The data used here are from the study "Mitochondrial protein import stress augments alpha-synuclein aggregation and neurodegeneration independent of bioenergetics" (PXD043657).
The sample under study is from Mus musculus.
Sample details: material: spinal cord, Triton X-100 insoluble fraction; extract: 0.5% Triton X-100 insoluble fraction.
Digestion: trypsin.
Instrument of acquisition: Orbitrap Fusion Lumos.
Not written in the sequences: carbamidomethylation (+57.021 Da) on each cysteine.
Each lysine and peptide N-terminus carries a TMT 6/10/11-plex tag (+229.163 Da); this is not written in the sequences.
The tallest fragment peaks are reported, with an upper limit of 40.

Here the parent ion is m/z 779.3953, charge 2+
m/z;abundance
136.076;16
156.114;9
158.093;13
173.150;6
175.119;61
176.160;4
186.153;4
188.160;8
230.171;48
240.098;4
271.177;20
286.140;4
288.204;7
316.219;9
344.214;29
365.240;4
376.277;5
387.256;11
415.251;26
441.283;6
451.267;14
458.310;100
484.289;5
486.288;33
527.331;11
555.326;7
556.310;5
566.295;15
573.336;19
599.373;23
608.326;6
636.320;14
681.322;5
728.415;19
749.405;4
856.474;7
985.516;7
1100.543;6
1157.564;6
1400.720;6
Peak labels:
- 175.119: y1
- 288.204: y2
- 451.267: y3
- 566.295: y4
- 681.322: y5
- 636.320: b3
- 749.405: b4
- 158.093: y1-NH3
- 271.177: y2-NH3
- 365.240: a1
- 608.326: a3
- 136.076: Imm-Y
- 230.171: whole tag
Possible sequences:
1) YNEIQN[Deamidated]DYLR	confident, 98%
Modified residues: deamidation on N6
Chemical formula: C66[13C]4H105N16[15N]O23
Cleavages seen: 7 of 9
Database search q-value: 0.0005
Observed mass: 1556.776 Da
Residues whose order the peaks leave open: Y1-E3